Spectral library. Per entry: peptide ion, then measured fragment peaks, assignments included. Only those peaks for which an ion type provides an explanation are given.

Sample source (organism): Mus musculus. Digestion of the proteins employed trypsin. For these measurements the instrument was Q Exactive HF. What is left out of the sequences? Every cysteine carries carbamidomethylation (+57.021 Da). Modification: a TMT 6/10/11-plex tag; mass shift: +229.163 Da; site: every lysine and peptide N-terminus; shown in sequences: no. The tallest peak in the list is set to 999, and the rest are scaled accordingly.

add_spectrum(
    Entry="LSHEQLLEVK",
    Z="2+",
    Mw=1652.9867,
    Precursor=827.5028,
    msms=[(230.17, 999, "cleaved tag"), (376.28, 264, "y1+"), (430.29, 229, "b2+"), (475.34, 221, "y2+"), (343.25, 215, "b1+"), (824.45, 213, "b5+"), (696.39, 200, "b4+"), (315.26, 191, "a1+"), (717.48, 186, "y4+"), (539.35, 176, "a3+"), (937.53, 171, "b6+"), (567.35, 148, "b3+"), (604.39, 144, "y3+"), (1179.66, 128, "b8+"), (830.56, 115, "y5+"), (1050.62, 107, "b7+"), (668.39, 85, "a4+"), (1087.65, 85, "y7+"), (412.73, 82, "b5++"), (482.20, 72, "internal SHEQ"), (402.29, 68, "a2+"), (909.54, 66, "a6+"), (958.61, 61, "y6+"), (110.07, 57, "imm. H"), (796.45, 56, "a5+"), (941.59, 47, "y6-NH3+"), (1311.75, 46, "y9+"), (549.34, 44, "b3-H2O+"), (354.14, 44, "internal SHE")]
)
ID confidence: almost certain, 99%